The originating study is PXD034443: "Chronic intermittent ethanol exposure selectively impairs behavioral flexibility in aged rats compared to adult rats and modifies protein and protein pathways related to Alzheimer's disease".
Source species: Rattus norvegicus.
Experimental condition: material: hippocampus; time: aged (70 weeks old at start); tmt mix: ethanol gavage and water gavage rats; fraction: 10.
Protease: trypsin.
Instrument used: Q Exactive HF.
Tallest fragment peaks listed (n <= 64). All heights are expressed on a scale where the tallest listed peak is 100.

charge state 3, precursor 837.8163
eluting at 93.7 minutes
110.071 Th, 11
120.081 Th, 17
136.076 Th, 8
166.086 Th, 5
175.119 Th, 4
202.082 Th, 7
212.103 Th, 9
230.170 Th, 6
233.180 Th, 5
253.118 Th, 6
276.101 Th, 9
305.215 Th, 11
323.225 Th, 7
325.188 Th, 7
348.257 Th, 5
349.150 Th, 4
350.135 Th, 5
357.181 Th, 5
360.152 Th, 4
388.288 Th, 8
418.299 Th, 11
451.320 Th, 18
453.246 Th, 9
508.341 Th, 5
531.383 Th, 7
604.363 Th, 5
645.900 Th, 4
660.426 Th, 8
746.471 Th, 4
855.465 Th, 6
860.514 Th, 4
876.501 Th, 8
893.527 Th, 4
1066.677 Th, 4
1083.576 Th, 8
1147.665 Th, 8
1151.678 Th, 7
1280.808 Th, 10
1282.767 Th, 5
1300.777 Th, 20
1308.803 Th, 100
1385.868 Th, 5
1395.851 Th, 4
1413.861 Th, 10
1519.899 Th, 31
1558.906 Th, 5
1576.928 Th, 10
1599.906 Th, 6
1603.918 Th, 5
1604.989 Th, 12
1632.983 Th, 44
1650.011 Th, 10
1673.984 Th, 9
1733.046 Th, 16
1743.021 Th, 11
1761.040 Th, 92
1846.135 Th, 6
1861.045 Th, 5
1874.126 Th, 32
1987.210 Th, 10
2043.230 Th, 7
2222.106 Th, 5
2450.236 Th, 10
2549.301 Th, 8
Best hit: (tmtpro)-LLESEK(tmtpro)PNLQILGTNSF
Conf.: 0.99
Alternatives: none
Calculated monoisotopic mass: 2510.4241 Da | Error: +1.2 ppm | Share of listed intensity explained: 65% | Backbone bonds with an ion: 12 of 16 | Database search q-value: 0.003 | Source protein: EFR3 homolog B (Efr3b, A0A8I5ZM57) | Organism: Rattus norvegicus | Peptide ends: one end was not made by the enzyme | Residues the ladder does not order: S4-E5, P7-N8, G13-N15
Assignments: F immonium = 120.081, y1 = 166.086, internal NS = 202.082, internal PN = 212.103, y2 = 253.118, tag ion = 305.215, internal PNL = 325.188, y3-H2O = 349.150, y3-NH3 = 350.135, internal GTNS = 360.152, b1 = 418.299, internal PNLQ = 453.246, b2 = 531.383, b6-H2O^2+ = 645.900, b3 = 660.426, b5 = 876.501, a6 = 1280.808, b6 = 1308.803, b8 = 1519.899, a9 = 1604.989, b9 = 1632.983, a10 = 1733.046, b10-H2O = 1743.021, b10 = 1761.040, a11 = 1846.135, b11 = 1874.126, b12 = 1987.210